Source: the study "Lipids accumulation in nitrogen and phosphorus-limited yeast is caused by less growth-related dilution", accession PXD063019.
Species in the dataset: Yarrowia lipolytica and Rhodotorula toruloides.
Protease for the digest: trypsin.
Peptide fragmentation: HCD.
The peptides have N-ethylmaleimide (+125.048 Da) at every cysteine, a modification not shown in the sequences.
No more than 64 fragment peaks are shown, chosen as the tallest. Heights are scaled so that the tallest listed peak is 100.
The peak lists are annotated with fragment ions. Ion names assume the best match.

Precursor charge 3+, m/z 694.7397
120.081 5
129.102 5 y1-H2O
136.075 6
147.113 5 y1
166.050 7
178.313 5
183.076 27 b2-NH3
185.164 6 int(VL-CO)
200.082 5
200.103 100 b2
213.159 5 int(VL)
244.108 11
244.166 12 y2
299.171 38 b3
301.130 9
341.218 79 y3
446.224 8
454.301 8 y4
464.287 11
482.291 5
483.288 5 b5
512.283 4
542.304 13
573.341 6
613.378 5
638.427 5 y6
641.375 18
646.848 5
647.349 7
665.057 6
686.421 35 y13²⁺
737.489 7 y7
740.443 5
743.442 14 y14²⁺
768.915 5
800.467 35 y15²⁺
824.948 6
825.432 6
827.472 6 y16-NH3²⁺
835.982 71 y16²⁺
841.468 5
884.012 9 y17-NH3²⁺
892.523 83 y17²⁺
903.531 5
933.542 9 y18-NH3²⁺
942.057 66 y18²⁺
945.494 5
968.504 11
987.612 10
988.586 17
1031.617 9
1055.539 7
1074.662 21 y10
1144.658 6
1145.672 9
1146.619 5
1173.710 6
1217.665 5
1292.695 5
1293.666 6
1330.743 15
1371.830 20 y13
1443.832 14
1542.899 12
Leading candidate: AQVLANNPTVSHLVALLPPK (very high)
Formula: C95H160N26O26
Mass error: -1.2 ppm
Explained intensity: 68%
Backbone bonds with an ion: 13 of 19
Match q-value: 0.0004
Measured neutral mass: 2081.197 Da
Order not shown by the fragments: A1-Q2, P8-V10, S11-L13, A15-L16